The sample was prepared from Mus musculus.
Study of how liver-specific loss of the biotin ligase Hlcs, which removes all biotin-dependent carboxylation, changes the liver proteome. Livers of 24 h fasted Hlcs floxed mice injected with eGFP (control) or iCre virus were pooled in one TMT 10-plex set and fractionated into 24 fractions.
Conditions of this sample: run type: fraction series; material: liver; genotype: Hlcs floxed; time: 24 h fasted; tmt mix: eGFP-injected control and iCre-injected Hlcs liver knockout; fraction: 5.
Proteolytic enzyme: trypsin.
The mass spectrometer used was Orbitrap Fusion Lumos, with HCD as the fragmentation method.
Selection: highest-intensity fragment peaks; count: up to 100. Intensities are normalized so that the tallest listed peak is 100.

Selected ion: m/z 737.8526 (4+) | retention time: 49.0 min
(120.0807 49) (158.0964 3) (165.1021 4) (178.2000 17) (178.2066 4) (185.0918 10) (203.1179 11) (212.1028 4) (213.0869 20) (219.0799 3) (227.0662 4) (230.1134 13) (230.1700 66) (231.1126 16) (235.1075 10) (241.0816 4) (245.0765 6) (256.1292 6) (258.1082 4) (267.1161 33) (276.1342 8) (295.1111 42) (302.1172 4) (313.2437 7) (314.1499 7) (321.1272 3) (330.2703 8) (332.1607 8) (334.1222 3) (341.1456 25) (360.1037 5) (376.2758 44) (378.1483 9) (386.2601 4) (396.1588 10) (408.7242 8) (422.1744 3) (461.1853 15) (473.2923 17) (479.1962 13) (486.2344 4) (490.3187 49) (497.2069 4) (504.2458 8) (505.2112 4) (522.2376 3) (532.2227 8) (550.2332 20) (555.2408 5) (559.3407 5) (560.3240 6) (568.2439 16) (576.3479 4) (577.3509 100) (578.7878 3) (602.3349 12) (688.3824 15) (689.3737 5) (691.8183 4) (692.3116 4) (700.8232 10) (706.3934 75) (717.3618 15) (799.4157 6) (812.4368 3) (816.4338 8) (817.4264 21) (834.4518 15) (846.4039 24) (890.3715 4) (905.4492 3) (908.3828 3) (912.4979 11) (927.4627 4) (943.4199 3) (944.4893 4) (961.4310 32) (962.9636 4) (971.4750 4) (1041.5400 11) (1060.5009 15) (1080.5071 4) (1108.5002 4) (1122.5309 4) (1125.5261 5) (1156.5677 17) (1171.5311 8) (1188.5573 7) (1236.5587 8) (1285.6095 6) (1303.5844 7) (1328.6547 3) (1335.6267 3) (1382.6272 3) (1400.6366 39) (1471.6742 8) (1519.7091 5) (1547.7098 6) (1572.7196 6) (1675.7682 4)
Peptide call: M[Oxidation]FTTAPDQVDK[TMT6plex]EDEDFQESNK[TMT6plex]
Confidence: 99%
Calculated monoisotopic mass: 2947.3799 Da | Bond coverage: 11 of 20 | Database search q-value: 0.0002 | Protein match: Ceruloplasmin (Cp, Q61147) | Position in protein: 594-614 | Species: Mus musculus | Order not shown by the fragments: M1-F2, P6-Q8, D10-F16
Assigned peaks: 120.0807 is imm. F; 185.0918 is internal-PD-CO; 213.0869 is internal-PD; 227.0662 is internal-ED-H2O; 230.1134 is internal-QE-CO; 230.1700 is whole tag; 231.1126 is b2-CH4SO; 245.0765 is internal-ED; 258.1082 is internal-QE; 267.1161 is a2; 276.1342 is internal-FQ; 295.1111 is b2; 332.1607 is b3-CH4SO; 341.1456 is internal-PDQ; 360.1037 is internal-DED; 376.2758 is y1; 378.1483 is b3-H2O; 396.1588 is b3; 408.7242 is y5-H2O(2+); 473.2923 is y2-NH3; 479.1962 is b4-H2O; 490.3187 is y2; 497.2069 is b4; 504.2458 is b5-CH4SO; 550.2332 is b5-H2O; 555.2408 is internal-PDQVD; 559.3407 is y3-H2O; 560.3240 is y3-NH3; 568.2439 is b5; 577.3509 is y3; 602.3349 is internal-DK[TMT6plex]E; 688.3824 is y4-H2O; 689.3737 is y4-NH3; 706.3934 is y4; 717.3618 is internal-DK[TMT6plex]ED; 816.4338 is y5-H2O; 817.4264 is y5-NH3; 834.4518 is y5; 890.3715 is b8-H2O; 905.4492 is y11-NH3(2+); 908.3828 is b8; 912.4979 is internal-PDQVDK[TMT6plex]; 962.9636 is y12-NH3(2+); 971.4750 is y12(2+)